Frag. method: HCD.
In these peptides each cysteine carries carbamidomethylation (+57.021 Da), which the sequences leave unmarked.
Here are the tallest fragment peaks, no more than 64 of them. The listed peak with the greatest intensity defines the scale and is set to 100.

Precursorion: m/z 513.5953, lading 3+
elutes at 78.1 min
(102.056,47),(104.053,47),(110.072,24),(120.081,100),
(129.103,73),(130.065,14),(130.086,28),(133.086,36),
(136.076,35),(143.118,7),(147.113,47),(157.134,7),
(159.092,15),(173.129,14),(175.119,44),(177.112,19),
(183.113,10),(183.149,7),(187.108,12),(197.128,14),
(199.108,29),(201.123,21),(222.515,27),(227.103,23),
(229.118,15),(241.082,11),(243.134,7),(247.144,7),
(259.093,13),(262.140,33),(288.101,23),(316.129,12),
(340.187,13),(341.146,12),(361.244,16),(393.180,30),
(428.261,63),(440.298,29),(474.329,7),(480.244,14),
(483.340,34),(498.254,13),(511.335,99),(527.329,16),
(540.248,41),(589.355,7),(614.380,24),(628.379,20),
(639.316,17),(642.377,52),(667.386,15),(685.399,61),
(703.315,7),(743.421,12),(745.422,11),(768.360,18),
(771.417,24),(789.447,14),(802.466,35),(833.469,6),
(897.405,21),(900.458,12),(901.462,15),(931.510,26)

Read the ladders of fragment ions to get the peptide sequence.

At charge 3+, a precursor m/z of 513.5953 gives a neutral mass of 1537.764 Da.

y series, read from the C-terminus, starting from water plus a proton (19.018):
y1 147.113: +128.095 = K
y2 262.140: +115.027 = D
y3 393.180: +131.040 = M
y4 540.248: +147.068 = F
y5 639.316: +99.068 = V
y6 768.360: +129.044 = E
y7 897.405: +129.045 = E
MH+ exceeds the last y ion by 641.37, corresponding to an unresolved gap

b fragments, read from the N-terminus, starting with one proton (1.007):
b ion 440.298: +439.291 = an unresolved gap
b ion 511.335: +71.037 = A
b ion 642.377: +131.042 = M
b ion 771.417: +129.040 = E
b ion 900.458: +129.041 = E

Partial sequence: [439.291]AMEEVFMDK.

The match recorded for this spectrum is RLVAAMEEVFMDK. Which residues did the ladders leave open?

439.291 = RLVA (calculated 439.291)
Total: 1537.763 Da calculated, 1537.764 Da from the precursor.

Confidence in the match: near certain
Peak identities: 102.056 (imm(E)); 104.053 (imm(M)); 120.081 (imm(F)); 129.103 (y1-H2O+); 130.086 (y1-NH3+); 147.113 (y1+); 262.140 (y2+); 393.180 (y3+); 440.298 (b4+); 483.340 (a5+); 511.335 (b5+); 540.248 (y4+); 614.380 (a6+); 639.316 (y5+); 642.377 (b6+); 743.421 (a7+); 768.360 (y6+); 771.417 (b7+); 897.405 (y7+); 900.458 (b8+)